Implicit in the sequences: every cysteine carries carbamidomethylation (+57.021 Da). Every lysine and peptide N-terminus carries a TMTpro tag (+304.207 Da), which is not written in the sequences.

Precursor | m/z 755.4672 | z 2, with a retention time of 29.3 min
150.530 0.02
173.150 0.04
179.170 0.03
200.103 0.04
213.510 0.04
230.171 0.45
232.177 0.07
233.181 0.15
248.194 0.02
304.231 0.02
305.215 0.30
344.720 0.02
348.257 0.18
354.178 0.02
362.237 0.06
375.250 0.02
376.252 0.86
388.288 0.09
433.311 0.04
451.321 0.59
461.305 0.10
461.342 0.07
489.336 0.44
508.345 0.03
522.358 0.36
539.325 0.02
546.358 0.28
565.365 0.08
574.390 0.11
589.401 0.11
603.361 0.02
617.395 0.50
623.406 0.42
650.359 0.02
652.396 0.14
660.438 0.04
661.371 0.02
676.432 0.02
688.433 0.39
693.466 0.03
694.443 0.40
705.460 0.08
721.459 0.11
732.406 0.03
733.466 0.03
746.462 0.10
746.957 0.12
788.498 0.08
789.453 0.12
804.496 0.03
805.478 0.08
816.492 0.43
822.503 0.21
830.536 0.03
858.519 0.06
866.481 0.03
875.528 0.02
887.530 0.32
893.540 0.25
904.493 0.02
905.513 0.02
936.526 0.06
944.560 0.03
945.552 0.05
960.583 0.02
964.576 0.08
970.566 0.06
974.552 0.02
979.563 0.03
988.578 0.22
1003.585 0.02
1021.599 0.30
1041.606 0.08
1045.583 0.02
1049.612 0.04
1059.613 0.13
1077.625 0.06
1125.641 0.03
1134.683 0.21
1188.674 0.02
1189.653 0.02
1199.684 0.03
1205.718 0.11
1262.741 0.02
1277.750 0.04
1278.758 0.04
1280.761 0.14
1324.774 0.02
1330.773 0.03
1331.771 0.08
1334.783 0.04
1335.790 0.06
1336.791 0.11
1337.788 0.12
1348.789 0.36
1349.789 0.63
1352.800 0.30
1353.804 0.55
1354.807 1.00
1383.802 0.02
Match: ALGAAQATAK
P(correct): 0.99
Mods: only the fixed ones; Precursor error: +1.8 ppm; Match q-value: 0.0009; Organism: Homo sapiens; Specificity: one end was not made by the enzyme
What each peak is:
* 451.321 = y1 +K
* 522.358 = y2 +A
* 623.406 = y3 +T
* 694.443 = y4 +A
* 822.503 = y5 +Q
* 893.540 = y6 +A
* 964.576 = y7 +A
* 1021.599 = y8 +G
* 1134.683 = y9 +L
* 376.252 = b1 +A
* 489.336 = b2 +L
* 546.358 = b3 +G
* 617.395 = b4 +A
* 688.433 = b5 +A
* 816.492 = b6 +Q
* 887.530 = b7 +A
* 988.578 = b8 +T
* 1059.613 = b9 +A
* 433.311 = y1-18
* 676.432 = y4-18
* 804.496 = y5-18
* 805.478 = y5-17
* 875.528 = y6-18
* 1003.585 = y8-18
* 970.566 = b8-18
* 1041.606 = b9-18
* 348.257 = a1
* 461.342 = a2
* 589.401 = a4
* 660.438 = a5
* 788.498 = a6
* 960.583 = a8
* 746.462 = p-18(2+)
* 746.957 = p-17(2+)
* 200.103 = int(AQ)
* 305.215 = tag ion

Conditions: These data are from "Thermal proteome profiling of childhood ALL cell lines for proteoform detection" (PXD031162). The sample originates from Homo sapiens. Sample conditions: material: cells; health: childhood B cell precursor acute lymphoblastic leukemia; extract: soluble protein after heat treatment; fraction: 57. The sample was digested using trypsin. The spectra come from Q Exactive HF, and fragmentation was by HCD.